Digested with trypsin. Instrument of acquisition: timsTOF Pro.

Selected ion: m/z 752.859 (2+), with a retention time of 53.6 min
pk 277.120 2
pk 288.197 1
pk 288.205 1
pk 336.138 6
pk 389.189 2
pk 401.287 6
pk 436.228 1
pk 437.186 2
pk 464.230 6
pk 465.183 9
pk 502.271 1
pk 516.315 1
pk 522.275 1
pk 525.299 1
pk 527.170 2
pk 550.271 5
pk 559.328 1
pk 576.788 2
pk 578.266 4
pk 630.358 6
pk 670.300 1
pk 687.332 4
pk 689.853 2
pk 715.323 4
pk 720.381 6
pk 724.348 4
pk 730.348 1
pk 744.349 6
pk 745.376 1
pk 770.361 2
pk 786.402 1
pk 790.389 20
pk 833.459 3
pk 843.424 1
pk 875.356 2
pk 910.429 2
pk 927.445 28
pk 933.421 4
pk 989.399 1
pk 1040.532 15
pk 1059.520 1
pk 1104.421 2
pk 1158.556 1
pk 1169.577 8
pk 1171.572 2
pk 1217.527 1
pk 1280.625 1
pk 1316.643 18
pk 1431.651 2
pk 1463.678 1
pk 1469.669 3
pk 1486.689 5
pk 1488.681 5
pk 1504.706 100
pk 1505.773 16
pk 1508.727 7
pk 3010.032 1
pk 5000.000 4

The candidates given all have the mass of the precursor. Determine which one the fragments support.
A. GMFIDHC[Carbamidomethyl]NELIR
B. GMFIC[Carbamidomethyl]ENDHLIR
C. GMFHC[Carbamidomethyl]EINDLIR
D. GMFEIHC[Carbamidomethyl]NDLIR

Final answer: D, GMFEIHC[Carbamidomethyl]NDLIR.

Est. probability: 99%
Peak identities:
277.120 → int FE
288.205 → y_2
336.138 → b_3
401.287 → y_3
437.186 → a_4
464.230 → y_7++
465.183 → b_4
516.315 → y_4
527.170 → int HC[Carbamidomethyl]ND
550.271 → a_5
578.266 → b_5
630.358 → y_5
687.332 → a_6
715.323 → b_6
724.348 → y_11++
744.349 → p-NH3++
790.389 → y_6
875.356 → b_7
910.429 → y_7-NH3
927.445 → y_7
989.399 → b_8
1040.532 → y_8
1104.421 → b_9
1169.577 → y_9
1316.643 → y_10
1504.706 → p